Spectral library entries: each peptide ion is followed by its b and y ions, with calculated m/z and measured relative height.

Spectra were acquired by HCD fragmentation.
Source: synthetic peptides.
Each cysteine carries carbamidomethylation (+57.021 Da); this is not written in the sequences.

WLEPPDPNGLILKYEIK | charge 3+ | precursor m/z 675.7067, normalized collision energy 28
147.11 33 y1
260.20 74 y2
300.17 241 b2
340.70 3 y5++
389.24 13 y3
397.24 4 y6++
429.21 113 b3
453.79 7 y7++
526.27 5 b4
538.84 4 y9++
552.30 39 y4
644.39 211 y11++
680.40 24 y5
701.90 19 y12++
738.35 5 b6
750.43 122 y13++
793.48 42 y6
798.95 999 y14++
863.47 77 y15++
906.57 30 y7
920.02 21 y16++
940.00 3 b16++
1006.46 7 b9
1019.65 6 y8
1076.67 15 y9
1119.55 3 b10
1190.71 7 y10
1287.77 45 y11
1402.79 6 y12
1499.85 18 y13

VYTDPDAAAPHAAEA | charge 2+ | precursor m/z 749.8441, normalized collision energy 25
263.14 637 b2
364.19 139 b3
462.21 25 y10++
479.21 303 b4
498.23 46 y5
510.74 515 y11++
568.25 96 y12++
595.28 352 y6
618.78 73 y13++
666.32 217 y7
691.29 42 b6
700.31 156 y14++
705.32 103 b14++
737.36 172 y8
762.33 68 b7
808.39 110 y9
833.37 80 b8
904.40 80 b9
923.42 67 y10
1020.47 999 y11
1135.50 238 y12
1236.55 436 y13

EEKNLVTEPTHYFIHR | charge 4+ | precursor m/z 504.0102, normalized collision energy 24
175.12 17 y1
259.09 3 b2
307.66 13 b5++
312.18 16 y2
357.20 24 b6++
357.52 34 y8+++
368.20 9 y5++
387.19 5 b3
407.72 4 b7++
425.26 16 y3
434.22 25 y10+++
436.73 36 y6++
467.24 6 y11+++
472.24 2 b8++
487.25 20 y7++
501.23 13 b4
535.78 547 y8++
572.33 31 y4
585.65 14 y14+++
600.30 67 y9++
614.31 149 b5
628.66 2 y15+++
650.83 999 y10++
700.36 37 y11++
713.38 17 b6
735.39 38 y5
814.43 4 b7
872.45 17 y6
943.47 2 b8
973.50 6 y7
1070.55 28 y8

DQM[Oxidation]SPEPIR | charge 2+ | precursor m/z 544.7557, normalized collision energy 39
175.12 390 y1
244.09 479 b2
288.20 28 y2
306.18 91 y5++
349.70 3 y6++
385.26 924 y3
391.13 153 b3
478.16 6 b4
514.30 133 y4
611.35 999 y5
698.38 688 y6
845.42 152 y7

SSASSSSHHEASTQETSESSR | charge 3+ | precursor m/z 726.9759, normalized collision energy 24
175.07 284 b2
246.11 125 b3
333.14 110 b4
349.18 181 y3
478.23 102 y4
499.20 305 b10++
512.73 139 y9++
534.72 465 b11++
565.26 498 y5
578.24 444 b12++
628.76 292 b13++
666.31 803 y6
692.79 766 b14++
724.82 113 y13++
757.31 985 b15++
793.35 211 y14++
795.35 815 y7
807.83 331 b16++
836.86 215 y15++
880.38 377 y16++
915.87 175 b18++
923.41 468 y8
923.89 736 y17++
959.39 199 b19++
967.41 811 y18++
1002.93 999 y19++
1024.45 212 y9
1111.49 218 y10